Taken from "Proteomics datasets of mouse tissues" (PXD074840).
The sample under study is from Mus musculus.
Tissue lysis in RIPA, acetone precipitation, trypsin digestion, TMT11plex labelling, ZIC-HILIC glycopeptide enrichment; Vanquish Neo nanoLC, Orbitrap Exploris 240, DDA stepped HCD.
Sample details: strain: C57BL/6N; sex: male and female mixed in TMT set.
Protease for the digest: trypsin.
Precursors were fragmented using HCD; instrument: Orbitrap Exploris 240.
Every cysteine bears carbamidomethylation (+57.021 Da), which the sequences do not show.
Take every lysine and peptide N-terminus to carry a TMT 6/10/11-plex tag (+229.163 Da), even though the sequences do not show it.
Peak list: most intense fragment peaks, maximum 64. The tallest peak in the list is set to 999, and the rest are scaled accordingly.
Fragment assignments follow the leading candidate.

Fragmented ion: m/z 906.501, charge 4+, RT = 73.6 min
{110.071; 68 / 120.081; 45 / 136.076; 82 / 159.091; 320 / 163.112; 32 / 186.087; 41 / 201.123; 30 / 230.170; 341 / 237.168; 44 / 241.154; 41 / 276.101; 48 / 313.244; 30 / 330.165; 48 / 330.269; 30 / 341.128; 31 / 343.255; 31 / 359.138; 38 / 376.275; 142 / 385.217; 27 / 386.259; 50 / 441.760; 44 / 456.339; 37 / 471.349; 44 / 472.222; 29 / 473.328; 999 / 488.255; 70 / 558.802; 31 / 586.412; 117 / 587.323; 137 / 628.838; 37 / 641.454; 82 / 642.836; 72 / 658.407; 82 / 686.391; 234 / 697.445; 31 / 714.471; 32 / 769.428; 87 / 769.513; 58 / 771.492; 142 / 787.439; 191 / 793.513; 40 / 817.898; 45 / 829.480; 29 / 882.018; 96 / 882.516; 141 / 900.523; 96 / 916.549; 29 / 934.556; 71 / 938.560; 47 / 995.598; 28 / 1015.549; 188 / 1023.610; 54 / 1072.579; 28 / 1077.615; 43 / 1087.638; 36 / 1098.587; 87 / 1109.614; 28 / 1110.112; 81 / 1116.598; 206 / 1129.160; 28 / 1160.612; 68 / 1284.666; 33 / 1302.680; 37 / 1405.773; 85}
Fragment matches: 376.275 = y1, 473.328 = y2, 237.168 = y2(2+), 586.412 = y3, 714.471 = y4, 771.492 = y5, 934.556 = y6, 1405.773 = y10, 882.018 = y11(2+), 938.560 = y12(2+), 1023.610 = y14(2+), 1087.638 = y15(2+), 488.255 = b2, 587.323 = b3, 686.391 = b4, 787.439 = b5, 900.523 = b6, 1015.549 = b7, 1116.598 = b8, 1302.680 = b9, 1109.614 = b15(2+), 697.445 = y4-17, 769.428 = b5-18, 882.516 = b6-18, 1098.587 = b8-18, 1284.666 = b9-18, 186.087 = int. QG, 201.123 = int. VT, 276.101 = int. M(+15.99)Q, 330.165 = int. TID, 341.128 = int. PTC-18, 359.138 = int. PTC, 471.349 = int. LK, 472.222 = int. PTCL, 641.454 = int. GLLK, 136.076 = Y immonium, 159.091 = W immonium, 230.170 = intact tag
Likeliest peptide: EEVVTIDTWM(+15.99)QGLLKPTCLYGQLPK
Match confidence: very strong, 99%
Calculated mass: 3621.9759 Da | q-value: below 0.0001 | Observed mass: 3621.975 Da | Residues whose order the peaks leave open: E1-E2, G12-L13, P16-L19